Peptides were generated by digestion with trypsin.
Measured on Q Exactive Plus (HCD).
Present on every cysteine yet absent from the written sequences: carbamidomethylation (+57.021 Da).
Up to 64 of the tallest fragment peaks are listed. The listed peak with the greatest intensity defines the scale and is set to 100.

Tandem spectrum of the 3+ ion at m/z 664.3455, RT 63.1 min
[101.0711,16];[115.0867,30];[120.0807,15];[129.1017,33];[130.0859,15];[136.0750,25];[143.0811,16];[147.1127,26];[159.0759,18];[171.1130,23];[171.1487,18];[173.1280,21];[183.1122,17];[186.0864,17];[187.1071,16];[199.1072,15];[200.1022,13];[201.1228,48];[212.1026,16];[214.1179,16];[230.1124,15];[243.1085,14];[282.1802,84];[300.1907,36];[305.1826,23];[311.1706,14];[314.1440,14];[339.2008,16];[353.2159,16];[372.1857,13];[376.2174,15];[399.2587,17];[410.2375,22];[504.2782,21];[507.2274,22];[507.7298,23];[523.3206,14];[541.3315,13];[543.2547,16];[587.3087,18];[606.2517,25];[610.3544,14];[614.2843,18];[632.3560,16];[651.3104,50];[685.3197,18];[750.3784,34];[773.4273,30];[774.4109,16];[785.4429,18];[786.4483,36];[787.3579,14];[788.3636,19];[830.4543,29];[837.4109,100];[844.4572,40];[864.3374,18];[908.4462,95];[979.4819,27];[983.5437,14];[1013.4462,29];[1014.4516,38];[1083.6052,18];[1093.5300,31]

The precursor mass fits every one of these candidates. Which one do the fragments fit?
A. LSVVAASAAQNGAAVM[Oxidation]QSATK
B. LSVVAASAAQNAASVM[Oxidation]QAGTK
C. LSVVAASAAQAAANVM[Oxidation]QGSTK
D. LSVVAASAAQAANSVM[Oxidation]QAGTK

B, i.e. LSVVAASAAQNAASVM[Oxidation]QAGTK.

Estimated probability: 99%
Labelled peaks: y8 (837.4109), y9 (908.4462), b3-H2O (282.1802), y6 (651.3104), b2 (201.1228), b3 (300.1907), y7 (750.3784), y1-H2O (129.1017), y11 (1093.5300), internal-AA-CO (115.0867), y10 (979.4819), y1 (147.1127), internal-VA (171.1130), y3 (305.1826), a2 (173.1280), y5 (504.2782), y6-CH4SO (587.3087), internal-AS (159.0759), internal-NA (186.0864), b4 (399.2587), b2-H2O (183.1122), internal-AAS-H2O (212.1026), internal-AA (143.0811), imm Q (101.0711), internal-SV (187.1071), y4 (376.2174), y1-NH3 (130.0859), internal-AAS (230.1124), b7-H2O (610.3544), internal-QN (243.1085), b6-H2O (523.3206), internal-AQN (314.1440), internal-AQ (200.1022), b6 (541.3315)